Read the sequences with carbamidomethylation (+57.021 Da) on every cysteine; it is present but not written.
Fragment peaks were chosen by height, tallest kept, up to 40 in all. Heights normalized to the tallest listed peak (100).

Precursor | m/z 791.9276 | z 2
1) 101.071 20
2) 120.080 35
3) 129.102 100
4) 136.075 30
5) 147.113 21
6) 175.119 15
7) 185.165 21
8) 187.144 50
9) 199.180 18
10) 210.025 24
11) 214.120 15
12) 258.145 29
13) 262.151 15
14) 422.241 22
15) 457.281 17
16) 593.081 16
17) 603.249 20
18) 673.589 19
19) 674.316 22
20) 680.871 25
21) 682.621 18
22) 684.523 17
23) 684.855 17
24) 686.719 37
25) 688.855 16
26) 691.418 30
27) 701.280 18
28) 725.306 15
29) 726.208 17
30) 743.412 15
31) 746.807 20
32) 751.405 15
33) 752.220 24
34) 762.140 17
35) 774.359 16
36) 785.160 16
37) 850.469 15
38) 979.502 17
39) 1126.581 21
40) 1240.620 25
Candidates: {"TLKNFEVESLFQK": "99%"}
Formula: C73H115N17O22; Calculated monoisotopic mass: 1581.8403 Da; Precursor error: +0.2 ppm; Intensity explained: 44%; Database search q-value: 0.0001; From protein: Mitogen-activated protein kinase kinase kinase 1 (Map3k1, P53349); Position in protein: 374-386; Measured neutral mass: 1581.841 Da
Fragment matches:
| m/z | ion |
|---|---|
| 101.07 | imm. Q |
| 120.08 | imm. F |
| 129.10 | y1-H2O |
| 147.11 | y1 |
| 187.14 | a2 |
| 258.15 | y2-NH3 |
| 422.24 | y3 |
| 457.28 | b4 |
| 684.86 | y11^2+ |
| 751.41 | y6 |
| 850.47 | y7 |
| 979.50 | y8 |
| 1126.58 | y9 |
| 1240.62 | y10 |

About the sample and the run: The sample was sourced from Mus musculus. Recorded for this sample: material: keratinocytes; genotype: Cre-inducible TurboID-MAP3K1 transgenic. Protease: trypsin. Peptides were fragmented with HCD and the spectra were recorded on Orbitrap Eclipse.